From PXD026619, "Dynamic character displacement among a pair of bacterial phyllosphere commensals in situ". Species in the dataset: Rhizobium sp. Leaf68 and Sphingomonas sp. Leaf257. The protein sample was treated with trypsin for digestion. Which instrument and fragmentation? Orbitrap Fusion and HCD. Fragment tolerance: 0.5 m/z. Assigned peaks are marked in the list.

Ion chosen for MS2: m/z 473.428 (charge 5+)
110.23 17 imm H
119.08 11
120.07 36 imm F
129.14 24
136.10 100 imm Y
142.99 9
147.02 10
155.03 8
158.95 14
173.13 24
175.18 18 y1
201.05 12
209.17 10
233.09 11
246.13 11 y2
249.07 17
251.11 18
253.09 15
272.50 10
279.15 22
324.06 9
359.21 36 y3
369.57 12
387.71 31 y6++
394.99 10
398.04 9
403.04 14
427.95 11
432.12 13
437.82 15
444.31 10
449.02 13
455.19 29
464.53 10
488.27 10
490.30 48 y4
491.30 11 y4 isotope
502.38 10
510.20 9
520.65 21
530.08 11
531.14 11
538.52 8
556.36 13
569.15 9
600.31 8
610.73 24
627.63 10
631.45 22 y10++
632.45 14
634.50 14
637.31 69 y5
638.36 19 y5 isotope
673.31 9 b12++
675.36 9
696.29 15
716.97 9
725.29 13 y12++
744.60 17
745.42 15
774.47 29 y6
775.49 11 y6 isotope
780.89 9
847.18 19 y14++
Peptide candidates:
1) LYN[Deamidated]AAHDQGMKDMLHFMIAR (leaning)
2) LYNAAHDQ[Deamidated]GMKDMLHFMIAR (doubtful)
Same sequence; the site is what is uncertain.